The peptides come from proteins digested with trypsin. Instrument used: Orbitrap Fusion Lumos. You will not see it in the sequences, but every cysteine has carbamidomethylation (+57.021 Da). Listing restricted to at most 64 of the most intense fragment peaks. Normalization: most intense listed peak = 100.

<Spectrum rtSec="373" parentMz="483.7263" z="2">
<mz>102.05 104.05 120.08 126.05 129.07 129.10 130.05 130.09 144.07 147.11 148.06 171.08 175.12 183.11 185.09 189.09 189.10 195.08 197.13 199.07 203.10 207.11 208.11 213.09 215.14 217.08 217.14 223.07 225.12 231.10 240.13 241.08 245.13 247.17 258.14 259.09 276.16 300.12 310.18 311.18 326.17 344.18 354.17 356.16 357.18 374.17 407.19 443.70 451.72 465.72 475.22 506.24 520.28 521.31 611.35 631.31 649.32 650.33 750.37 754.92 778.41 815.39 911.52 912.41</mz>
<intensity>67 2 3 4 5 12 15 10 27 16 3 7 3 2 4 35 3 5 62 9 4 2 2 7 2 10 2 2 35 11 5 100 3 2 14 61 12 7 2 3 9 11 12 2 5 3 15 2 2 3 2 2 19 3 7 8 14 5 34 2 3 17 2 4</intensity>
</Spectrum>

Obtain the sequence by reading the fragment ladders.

The precursor, m/z 483.7263 with charge state 2+, has neutral mass 965.438 Da.

y series, C-terminal residue first, counted from water plus a proton (19.018):
y1 147.11: +128.09 = K
y2 276.16: +129.05 = E
y3 407.19: +131.03 = M
y4 520.28: +113.09 = L/I
y5 649.32: +129.04 = E
y6 750.37: +101.05 = T
Final y -> MH+: 216.08 = a gap that fits D + T, or E + S (order open)

So far the sequence reads [gap 216.08]TELMEK, with masses in place of the unread parts. L is written for L/I.

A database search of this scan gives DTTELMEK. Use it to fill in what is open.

The gap of 216.08 is DT, calculated 216.075.
Peptide mass: 965.438 Da (calculated).

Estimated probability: 0.99
Annotated peaks: imm(E) 102.05; imm(M) 104.05; y1-H2O 129.10; y1-NH3 130.09; y1 147.11; a2 189.09; b2-H2O 199.07; b2 217.08; y2-H2O 258.14; y2 276.16; b3-H2O 300.12; int(TEL-H2O) 326.17; int(TEL) 344.18; int(ELM-H2O) 356.16; int(ELM) 374.17; y3 407.19; int(TELM) 475.22; y4 520.28; y5-H2O 631.31; y5 649.32; y6 750.37